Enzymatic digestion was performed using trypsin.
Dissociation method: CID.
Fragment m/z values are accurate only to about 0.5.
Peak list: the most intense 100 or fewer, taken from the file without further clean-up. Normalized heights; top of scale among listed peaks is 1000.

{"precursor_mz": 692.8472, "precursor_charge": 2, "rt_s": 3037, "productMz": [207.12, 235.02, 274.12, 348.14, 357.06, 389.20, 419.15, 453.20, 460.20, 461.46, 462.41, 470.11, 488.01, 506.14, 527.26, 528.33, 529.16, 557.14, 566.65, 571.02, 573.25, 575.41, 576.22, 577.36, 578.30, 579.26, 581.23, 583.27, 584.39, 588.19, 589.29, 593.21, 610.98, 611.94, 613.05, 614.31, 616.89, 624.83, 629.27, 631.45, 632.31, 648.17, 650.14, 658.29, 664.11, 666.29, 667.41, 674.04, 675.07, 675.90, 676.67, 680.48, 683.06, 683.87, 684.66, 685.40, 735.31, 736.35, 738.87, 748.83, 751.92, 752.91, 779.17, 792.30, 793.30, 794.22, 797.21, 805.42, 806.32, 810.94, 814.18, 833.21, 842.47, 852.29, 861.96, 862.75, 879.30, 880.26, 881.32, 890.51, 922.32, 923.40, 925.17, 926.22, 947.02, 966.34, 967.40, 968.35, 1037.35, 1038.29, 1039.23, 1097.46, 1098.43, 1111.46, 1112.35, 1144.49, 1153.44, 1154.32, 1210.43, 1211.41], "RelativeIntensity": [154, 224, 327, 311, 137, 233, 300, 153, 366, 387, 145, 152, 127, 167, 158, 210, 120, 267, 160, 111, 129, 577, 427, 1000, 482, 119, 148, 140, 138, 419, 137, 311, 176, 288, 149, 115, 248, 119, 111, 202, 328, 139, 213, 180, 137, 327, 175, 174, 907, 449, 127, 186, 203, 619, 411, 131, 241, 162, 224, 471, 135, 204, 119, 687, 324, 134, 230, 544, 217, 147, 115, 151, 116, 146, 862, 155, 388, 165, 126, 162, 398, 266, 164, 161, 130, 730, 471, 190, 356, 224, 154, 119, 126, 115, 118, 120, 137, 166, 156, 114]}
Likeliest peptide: SFLASSGFQADVR, secure, 99%
Modifications: none
Formula: C61H93N17O20
Mass error: +1.1 ppm
Precursor neutral mass: 1383.680 Da
Fragment matches: b2 = 235.02 | y2 = 274.12 | b3 = 348.14 | y3 = 389.20 | b4 = 419.15 | y4 = 460.20 | b5 = 506.14 | y5 = 588.19 | y5 iso1 = 589.29 | b6 = 593.21 | b7 = 650.14 | precursor-H2O 2+ = 683.87 | y6 = 735.31 | y7 = 792.30 | y7 iso1 = 793.30 | b8 = 797.21 | y8 = 879.30 | y8 iso1 = 880.26 | y9 = 966.34 | y9 iso1 = 967.40 | y10 = 1037.35 | y10 iso1 = 1038.29 | b11 = 1111.46 | b12 = 1210.43 | b12 iso1 = 1211.41